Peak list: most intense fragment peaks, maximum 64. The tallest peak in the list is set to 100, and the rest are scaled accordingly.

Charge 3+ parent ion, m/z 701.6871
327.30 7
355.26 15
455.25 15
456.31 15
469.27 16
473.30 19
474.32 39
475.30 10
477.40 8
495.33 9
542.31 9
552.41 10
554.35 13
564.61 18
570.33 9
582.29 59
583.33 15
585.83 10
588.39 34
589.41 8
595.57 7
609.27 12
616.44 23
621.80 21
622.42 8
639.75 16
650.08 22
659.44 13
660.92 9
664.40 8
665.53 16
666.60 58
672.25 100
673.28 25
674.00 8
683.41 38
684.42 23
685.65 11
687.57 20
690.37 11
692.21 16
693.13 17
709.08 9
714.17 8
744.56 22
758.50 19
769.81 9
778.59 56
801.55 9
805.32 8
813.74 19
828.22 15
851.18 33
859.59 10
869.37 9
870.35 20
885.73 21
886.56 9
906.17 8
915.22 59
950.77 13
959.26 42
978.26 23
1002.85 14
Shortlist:
- VSFDVEQGARGAQAANVQK[+57.0215]A - 0.70
Assignments:
m/z 585.83: y11^2+
m/z 609.27: b12^2+
m/z 616.44: y5
m/z 621.80: y12^2+
m/z 650.08: y13^2+
m/z 659.44: b6-18
m/z 664.40: b13-18^2+
m/z 672.25: b19^3+
m/z 687.57: y6
m/z 709.08: b14^2+
m/z 714.17: y14^2+
m/z 744.56: b15^2+
m/z 758.50: y7
m/z 778.59: y15^2+
m/z 801.55: b16^2+
m/z 805.32: b7
m/z 828.22: y16^2+
m/z 851.18: b17^2+
m/z 885.73: y17^2+
m/z 915.22: b18^2+
m/z 959.26: y18^2+
m/z 1002.85: y19^2+

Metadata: Sample: Bacillus subtilis subsp. subtilis str. 168. Sample details: strain: 168 trp+; material: cells (intracellular proteins); extract: Lys-C digest; method: LTQ Orbitrap Elite, CID. Fragmentation | CID. The fragment scans are low resolution (about ±0.5 m/z).